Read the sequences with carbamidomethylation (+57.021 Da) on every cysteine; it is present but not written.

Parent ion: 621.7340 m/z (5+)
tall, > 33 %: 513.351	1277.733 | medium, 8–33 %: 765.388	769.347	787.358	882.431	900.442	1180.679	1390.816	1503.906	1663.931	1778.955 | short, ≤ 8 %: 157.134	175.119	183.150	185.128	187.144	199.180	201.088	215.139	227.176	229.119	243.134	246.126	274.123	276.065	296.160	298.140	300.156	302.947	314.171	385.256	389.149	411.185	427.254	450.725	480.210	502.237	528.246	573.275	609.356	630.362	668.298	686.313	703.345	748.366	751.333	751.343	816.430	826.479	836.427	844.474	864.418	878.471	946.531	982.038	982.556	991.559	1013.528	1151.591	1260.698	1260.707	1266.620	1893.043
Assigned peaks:
* 175.119 = y1
* 385.256 = y3
* 513.351 = y4
* 826.479 = y7
* 1180.679 = y10
* 1277.733 = y11
* 1390.816 = y12
* 1503.906 = y13
* 1663.931 = y14
* 1778.955 = y15
* 946.531 = y16²⁺
* 982.038 = y17²⁺
* 1260.698 = y22²⁺
* 528.246 = b6
* 686.313 = b8
* 787.358 = b9
* 900.442 = b10
* 450.725 = b10²⁺
* 1013.528 = b11
* 1260.707 = y11-NH3
* 630.362 = y11-H2O²⁺
* 668.298 = b8-H2O
* 769.347 = b9-H2O
* 882.431 = b10-H2O
* 157.134 = int(AL-CO)
* 185.128 = int(AL)
* 187.144 = int(TL-CO)
* 199.180 = int(LL-CO)
* 201.088 = int(EA)
* 215.139 = int(TL)
* 227.176 = int(LL)
* 229.119 = int(LD)
* 243.134 = int(LE)
* 246.126 = int(CI-CO)
* 274.123 = int(CI)
* 276.065 = int(DC)
* 296.160 = int(PPT)
* 300.156 = int(ALD)
* 314.171 = int(LEA)
* 389.149 = int(LDC)
* 427.254 = int(LLEA)
Proposed peptide: KD(-h2o)GSASGTTLLEALDCILPPTRPTDKPLR (possible); alternatively KDGSAS(-h2o)GTTLLEALDCILPPTRPTDKPLR (unlikely); alternatively KDGS(-h2o)ASGTTLLEALDCILPPTRPTDKPLR (unlikely)
Too few site-determining ions to place the modification firmly.

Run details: The origin of the sample is Cricetulus griseus. Experimental condition: strain: CHO cells; material: cells; extract: membrane fraction. Digestion of the proteins employed trypsin. The mass spectrometer used for acquisition was Q Exactive HF. Fragment m/z values are singly charged equivalents where a charge could be assigned, and as recorded otherwise.